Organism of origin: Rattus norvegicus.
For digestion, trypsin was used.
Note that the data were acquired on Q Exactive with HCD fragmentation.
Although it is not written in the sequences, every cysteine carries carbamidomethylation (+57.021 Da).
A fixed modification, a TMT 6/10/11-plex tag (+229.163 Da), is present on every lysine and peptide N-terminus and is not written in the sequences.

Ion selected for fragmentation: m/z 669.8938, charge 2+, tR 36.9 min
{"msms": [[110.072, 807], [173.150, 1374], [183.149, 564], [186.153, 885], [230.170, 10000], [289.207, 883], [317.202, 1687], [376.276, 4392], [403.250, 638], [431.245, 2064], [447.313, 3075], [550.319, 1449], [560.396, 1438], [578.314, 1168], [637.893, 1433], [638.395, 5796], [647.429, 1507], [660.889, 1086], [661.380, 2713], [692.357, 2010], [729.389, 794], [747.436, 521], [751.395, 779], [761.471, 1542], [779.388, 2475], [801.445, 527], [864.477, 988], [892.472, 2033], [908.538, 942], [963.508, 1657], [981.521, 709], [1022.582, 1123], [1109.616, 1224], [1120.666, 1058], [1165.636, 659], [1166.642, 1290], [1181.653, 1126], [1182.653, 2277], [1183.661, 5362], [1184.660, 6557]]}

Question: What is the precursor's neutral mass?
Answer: It is 1337.773 Da, since (m/z − 1.00728) × 2 gives that value.

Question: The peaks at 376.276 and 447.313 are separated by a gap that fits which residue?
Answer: Delta = 71.037; match: alanine (A) (residue mass 71.037).

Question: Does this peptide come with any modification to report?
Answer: No modifications to list.

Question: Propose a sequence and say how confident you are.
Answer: SNFNSLAK
Estimated probability: 0.99
Also possible: none

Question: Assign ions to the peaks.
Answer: 230.17 [cleaved tag]; 376.28 [y1]; 447.31 [y2]; 661.38 [parent-NH3++]; 779.39 [b5]; 431.25 [b2]; 892.47 [b6]; 692.36 [b4]; 317.20 [b1]; 963.51 [b7]; 761.47 [y5]; 647.43 [y4]; 550.32 [a3]; 560.40 [y3]; 578.31 [b3]; 1022.58 [y7]; 660.89 [parent-H2O++]; 864.48 [a6]; 908.54 [y6]; 289.21 [a1]; 751.40 [a5]; 403.25 [a2]

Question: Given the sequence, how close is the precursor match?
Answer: The theoretical m/z is 669.8927, which gives an error of +1.6 ppm.

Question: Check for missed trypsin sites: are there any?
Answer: No site was missed.

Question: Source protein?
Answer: sn-1-specific diacylglycerol lipase ABHD11 (Abhd11, A0A8I6AS56), residues 107 to 114 (not unique: other genes encoding it, 1).